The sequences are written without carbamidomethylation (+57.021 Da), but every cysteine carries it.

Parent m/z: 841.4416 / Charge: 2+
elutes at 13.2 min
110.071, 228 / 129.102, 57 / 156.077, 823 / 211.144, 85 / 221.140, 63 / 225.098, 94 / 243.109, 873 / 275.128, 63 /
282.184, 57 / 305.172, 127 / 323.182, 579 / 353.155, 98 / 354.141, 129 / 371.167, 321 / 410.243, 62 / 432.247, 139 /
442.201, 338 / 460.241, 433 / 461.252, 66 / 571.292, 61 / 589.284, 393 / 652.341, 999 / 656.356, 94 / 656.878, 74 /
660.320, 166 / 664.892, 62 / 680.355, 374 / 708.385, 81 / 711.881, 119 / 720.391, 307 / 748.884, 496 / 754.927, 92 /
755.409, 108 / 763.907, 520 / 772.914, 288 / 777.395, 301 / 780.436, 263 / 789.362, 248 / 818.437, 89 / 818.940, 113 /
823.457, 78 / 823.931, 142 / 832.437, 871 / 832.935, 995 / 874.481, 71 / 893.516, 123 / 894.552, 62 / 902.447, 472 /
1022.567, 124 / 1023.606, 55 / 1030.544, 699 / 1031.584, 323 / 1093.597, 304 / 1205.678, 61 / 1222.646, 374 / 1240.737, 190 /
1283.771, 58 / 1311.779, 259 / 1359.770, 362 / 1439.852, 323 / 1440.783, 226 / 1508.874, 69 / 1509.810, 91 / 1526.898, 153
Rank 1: KGHHEAEIKPLAQSH (confident, 99%)
Modified residues: none; Chemical formula: C73H116N24O22; Calculated monoisotopic mass: 1680.8696 Da; Mass error: -0.6 ppm; Explained intensity: 77%; Cleavages seen: 13 of 14; Source protein: Myoglobin (MB, P02144); Taxon: Homo sapiens; Measured neutral mass: 1680.869 Da
Labelled peaks: y6 652.34, parent-NH3(2+) 832.94, y2 243.11, parent-H2O(2+) 832.44, y1 156.08, b9 1030.54, b3 323.18, b14(2+) 763.91, y13(2+) 748.88, b8 902.45, b4 460.24, b5 589.28, y12(2+) 680.36, y11 1222.65, y4 442.20, y3 371.17, b13(2+) 720.39, y10 1093.60, y14(2+) 777.40, y7 780.44, b7 789.36, immonium H 110.07, b6 660.32, a4 432.25, y3-NH3 354.14, b3-H2O 305.17, y9 1022.57, y8 893.52, b13-NH3(2+) 711.88, y3-H2O 353.16, b12(2+) 656.36, y2-H2O 225.10, int(PL) 211.14, int(PLA) 282.18

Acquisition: The origin of the sample is Homo sapiens. The study builds a mass spectrometry based draft of the human proteome from many human tissues, body fluids and cell lines, with the aim of detecting as many proteins as possible, including 'missing proteins'. These runs appear to be the adopted collection in which each sample was split into about 24 fractions, each measured separately. The method of fragmentation was HCD.